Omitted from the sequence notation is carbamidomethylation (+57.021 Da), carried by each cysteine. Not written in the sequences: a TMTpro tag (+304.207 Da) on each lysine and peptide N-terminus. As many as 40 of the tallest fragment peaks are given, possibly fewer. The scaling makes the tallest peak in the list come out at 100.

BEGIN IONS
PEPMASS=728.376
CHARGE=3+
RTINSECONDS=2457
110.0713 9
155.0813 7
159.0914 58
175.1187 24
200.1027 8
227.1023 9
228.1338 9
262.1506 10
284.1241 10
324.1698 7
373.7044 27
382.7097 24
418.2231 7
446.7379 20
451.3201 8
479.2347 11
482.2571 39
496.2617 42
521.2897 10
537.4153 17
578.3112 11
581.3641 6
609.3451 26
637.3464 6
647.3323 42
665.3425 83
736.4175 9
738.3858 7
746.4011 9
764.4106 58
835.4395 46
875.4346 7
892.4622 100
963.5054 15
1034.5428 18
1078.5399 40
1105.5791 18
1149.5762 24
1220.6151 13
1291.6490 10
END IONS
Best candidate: TDGSVQAAAWGPELPSHR, 0.99
PTMs: only the fixed ones
Theoretical neutral mass: 2182.1092 Da
Explained intensity: 85%
Bond coverage: 14 of 17
Protein match: Holliday junction recognition protein (HJURP, Q8NCD3)
Residues: 90-107
Observed mass: 2182.106 Da
What each peak is:
imm H 110.0713
internal GP 155.0813
imm W 159.0914
y1 175.1187
internal QA 200.1027
internal PE 227.1023
internal VQ 228.1338
internal GPE 284.1241
y7++ 418.2231
y8++ 446.7379
y4-NH3 479.2347
y4 496.2617
b2 521.2897
b3 578.3112
y5 609.3451
a4 637.3464
b4-H2O 647.3323
b4 665.3425
a5 736.4175
y6 738.3858
b5-H2O 746.4011
b5 764.4106
y7 835.4395
b6-NH3 875.4346
b6 892.4622
b7 963.5054
b8 1034.5428
y9 1078.5399
b9 1105.5791
y10 1149.5762
y11 1220.6151
b10 1291.6490

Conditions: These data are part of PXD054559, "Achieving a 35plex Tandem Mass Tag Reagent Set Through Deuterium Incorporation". The sample is from Homo sapiens. Conditions of this sample: material: cells. For digestion, trypsin was used. Fragmentation was carried out by HCD.